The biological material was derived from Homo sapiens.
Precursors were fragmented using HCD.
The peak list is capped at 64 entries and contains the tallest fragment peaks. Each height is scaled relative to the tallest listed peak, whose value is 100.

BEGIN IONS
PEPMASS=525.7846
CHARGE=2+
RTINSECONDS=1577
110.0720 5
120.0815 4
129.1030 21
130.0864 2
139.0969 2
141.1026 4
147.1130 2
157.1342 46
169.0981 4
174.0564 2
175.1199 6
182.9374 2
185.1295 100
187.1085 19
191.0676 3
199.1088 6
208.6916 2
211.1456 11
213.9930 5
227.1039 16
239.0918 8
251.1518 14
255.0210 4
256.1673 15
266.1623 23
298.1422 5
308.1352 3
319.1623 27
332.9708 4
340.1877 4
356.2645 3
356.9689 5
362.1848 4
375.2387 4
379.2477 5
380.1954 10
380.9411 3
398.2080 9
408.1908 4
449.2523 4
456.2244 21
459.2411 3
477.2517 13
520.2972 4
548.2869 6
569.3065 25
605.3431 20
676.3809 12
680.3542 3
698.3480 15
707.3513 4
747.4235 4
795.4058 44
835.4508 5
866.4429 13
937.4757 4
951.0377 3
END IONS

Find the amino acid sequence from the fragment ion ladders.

Since the precursor at m/z 525.7846 has charge 2+, its neutral mass is 1049.555 Da.

y series, C-terminal end first, starting from the mass of water plus a proton (19.018):
y2 191.0676: +172.0498 = a gap that could be D + G
y3 319.1623: +128.0947 = K
y4 456.2244: +137.0621 = H
y5 569.3065: +113.0821 = L/I
y6 698.3480: +129.0415 = E
y7 795.4058: +97.0578 = P
y8 866.4429: +71.0371 = A
y9 937.4757: +71.0328 = A
MH+ exceeds the last y ion by 113.09, corresponding to L/I

b ions in order from the N-terminus, measured from a proton (1.007):
b2 185.1295: +184.1222 = a gap that could be A + L/I
b3 256.1673: +71.0378 = A

Combined: LAAPELHK[172.0498]. These steps give only the mass of each gap. I and L are not distinguished.

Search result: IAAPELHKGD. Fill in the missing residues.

172.0498: GD, 172.048 by calculation
The whole peptide comes to 1049.551 Da, against 1049.555 measured.

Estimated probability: 99%
Ion assignments:
m/z 110.07: imm. H
m/z 141.10: int. AP-CO
m/z 157.13: a2
m/z 169.10: int. AP
m/z 185.13: b2
m/z 191.07: y2
m/z 199.11: int. PE-CO
m/z 227.10: int. PE
m/z 251.15: int. LH
m/z 256.17: b3
m/z 266.16: int. HK
m/z 298.14: int. APE
m/z 319.16: y3
m/z 340.19: int. PEL
m/z 362.18: int. ELH-H2O
m/z 379.25: int. LHK
m/z 380.20: int. ELH
m/z 398.21: y7^2
m/z 456.22: y4
m/z 477.25: int. PELH
m/z 569.31: y5
m/z 605.34: int. PELHK
m/z 698.35: y6
m/z 795.41: y7
m/z 866.44: y8
m/z 937.48: y9